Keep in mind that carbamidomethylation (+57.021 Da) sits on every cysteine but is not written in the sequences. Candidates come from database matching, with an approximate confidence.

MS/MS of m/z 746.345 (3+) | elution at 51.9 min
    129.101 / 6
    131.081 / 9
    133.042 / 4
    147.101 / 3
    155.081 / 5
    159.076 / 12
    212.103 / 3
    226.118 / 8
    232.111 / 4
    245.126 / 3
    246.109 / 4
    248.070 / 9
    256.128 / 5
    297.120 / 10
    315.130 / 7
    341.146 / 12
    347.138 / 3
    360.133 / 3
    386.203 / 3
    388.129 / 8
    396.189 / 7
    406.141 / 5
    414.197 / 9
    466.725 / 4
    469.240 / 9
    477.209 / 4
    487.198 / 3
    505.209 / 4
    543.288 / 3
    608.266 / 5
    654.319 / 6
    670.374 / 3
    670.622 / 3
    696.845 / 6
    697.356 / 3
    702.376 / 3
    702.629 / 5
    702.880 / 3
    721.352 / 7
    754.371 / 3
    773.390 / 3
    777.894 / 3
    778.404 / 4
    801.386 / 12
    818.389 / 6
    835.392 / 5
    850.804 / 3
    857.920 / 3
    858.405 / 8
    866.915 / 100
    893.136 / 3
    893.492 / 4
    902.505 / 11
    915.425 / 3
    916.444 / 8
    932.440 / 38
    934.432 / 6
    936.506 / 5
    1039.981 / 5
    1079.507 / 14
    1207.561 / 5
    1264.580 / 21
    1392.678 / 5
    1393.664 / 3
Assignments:
- 608.266: y4
- 721.352: y5 +L
- 835.392: y6 +N
- 932.440: y7 +P
- 466.725: y7²⁺
- 1079.507: y8 +F
- 1207.561: y9 +Q
- 1264.580: y10 +G
- 1392.678: y11 +K
- 696.845: y11²⁺
- 754.371: y12²⁺ +D
- 818.389: y14²⁺ +GA
- 866.915: y15²⁺ +P
- 916.444: y16²⁺ +V
- 1039.981: y18²⁺ +SC
- 159.076: b2 +SA
- 246.109: b3 +S
- 406.141: b4 +C
- 505.209: b5 +V
- 915.425: y7-NH3
- 857.920: y15-H2O²⁺
- 858.405: y15-NH3²⁺
- 388.129: b4-H2O
- 487.198: b5-H2O
- 131.081: a2
- 477.209: a5
- 155.081: internal PG
- 212.103: internal PN
- 226.118: internal PGA
- 248.070: internal SC
- 341.146: internal PGAD
- 347.138: internal SCV
- 469.240: internal PGADK
- 133.042: imm. C(cam)
Assignment: SASCVPGADKGQFPNLCRLC (confidence 99%)
Theoretical neutral mass: 2236.0187 Da | Explained intensity: 70% | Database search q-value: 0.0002 | Protein's organism: Homo sapiens | Neutral mass: 2236.013 Da | Residues the ladder does not order: S1-A2, G7-A8, C17-C20

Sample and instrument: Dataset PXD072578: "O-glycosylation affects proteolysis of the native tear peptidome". The sample comes from Homo sapiens. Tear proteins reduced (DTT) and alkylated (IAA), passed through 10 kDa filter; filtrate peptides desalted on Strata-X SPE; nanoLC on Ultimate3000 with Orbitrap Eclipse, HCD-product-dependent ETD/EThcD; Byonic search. Conditions of this sample: material: tear fluid; extract: endogenous peptides (10 kDa filtrate). The peptides went into the measurement without being digested by a protease. Note that the data were acquired on Orbitrap Eclipse with HCD fragmentation.